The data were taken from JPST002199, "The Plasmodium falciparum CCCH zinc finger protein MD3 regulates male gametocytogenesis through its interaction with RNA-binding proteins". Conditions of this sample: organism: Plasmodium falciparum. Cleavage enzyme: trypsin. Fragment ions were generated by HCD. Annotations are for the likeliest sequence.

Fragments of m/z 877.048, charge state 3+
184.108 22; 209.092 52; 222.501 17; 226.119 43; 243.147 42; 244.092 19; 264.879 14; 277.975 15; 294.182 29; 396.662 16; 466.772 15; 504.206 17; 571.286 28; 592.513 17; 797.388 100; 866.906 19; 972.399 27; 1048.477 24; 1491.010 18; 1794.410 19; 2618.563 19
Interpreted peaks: 226.119 (b2-NH3) | 243.147 (b2) | 244.092 (int(NE)) | 294.182 (y2) | 504.206 (int(PENY)) | 571.286 (y4) | 797.388 (y6) | 972.399 (y16^2) | 1048.477 (y8)
Ranking:
1. NKNETVSGMDENFDNHPENYFK (90%)
Theoretical neutral mass: 2628.1187 Da | Explained intensity: 58% | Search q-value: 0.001 | Residues the ladder does not order: N1-K2, N3-V6, S7-D14, N15-H16, P17-E18, N19-Y20, F21-K22